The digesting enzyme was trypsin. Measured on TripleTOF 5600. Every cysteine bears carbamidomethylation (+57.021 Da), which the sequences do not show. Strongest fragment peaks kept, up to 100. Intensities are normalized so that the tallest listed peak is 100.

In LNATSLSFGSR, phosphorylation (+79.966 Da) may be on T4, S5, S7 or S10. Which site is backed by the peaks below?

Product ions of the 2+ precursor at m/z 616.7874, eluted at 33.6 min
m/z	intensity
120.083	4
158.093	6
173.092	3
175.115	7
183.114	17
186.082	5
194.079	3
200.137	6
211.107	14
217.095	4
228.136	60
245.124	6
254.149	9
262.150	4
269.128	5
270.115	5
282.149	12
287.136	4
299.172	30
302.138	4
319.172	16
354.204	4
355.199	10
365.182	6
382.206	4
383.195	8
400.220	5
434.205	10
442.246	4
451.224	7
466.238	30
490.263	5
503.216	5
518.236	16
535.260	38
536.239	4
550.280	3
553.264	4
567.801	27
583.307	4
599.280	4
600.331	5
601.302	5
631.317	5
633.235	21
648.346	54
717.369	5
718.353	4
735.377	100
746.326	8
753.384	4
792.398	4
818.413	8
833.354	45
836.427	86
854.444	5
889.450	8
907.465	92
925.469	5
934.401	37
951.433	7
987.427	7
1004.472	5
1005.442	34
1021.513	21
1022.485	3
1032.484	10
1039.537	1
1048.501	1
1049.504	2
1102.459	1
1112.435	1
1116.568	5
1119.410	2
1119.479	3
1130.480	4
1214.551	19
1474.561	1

site: S7 | peptide: LNATSLS[Phospho]FGSR. Placement on S7 fits b6 at 600.331, y5 at 633.235 and y6 at 746.326; placement on S5 does not. The signal assigned to y5 at 633.235, y6 at 746.326 and y7 at 833.354 is compatible with S7 and not with T4. The assignment to S7 agrees with y2 at 262.150, y3 at 319.172 and y4 at 466.238, while the assignment to S10 does not.

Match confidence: near certain
Assignments: y2 at 262.150, y3 at 319.172, y4 at 466.238, y5 at 633.235, y6 at 746.326, y7 at 833.354, y8 at 934.401, y9 at 1005.442, y9++ at 503.216, y10 at 1119.479, b2 at 228.136, b3 at 299.172, b4 at 400.220, b6 at 600.331, y1-NH3 at 158.093, y2-NH3 at 245.124, y5-H3PO4 at 535.260, y6-H3PO4 at 648.346, y7-H3PO4 at 735.377, y8-H3PO4 at 836.427, y9-H3PO4 at 907.465, y9-H2O at 987.427, y10-H3PO4 at 1021.513, y10-NH3 at 1102.459, b2-NH3 at 211.107, b3-NH3 at 282.149, b4-H2O at 382.206, b4-NH3 at 383.195, b6-NH3 at 583.307, a2 at 200.137, precursor-H3PO4++ at 567.801, internal-AT at 173.092, internal-NAT at 287.136, immonium F at 120.083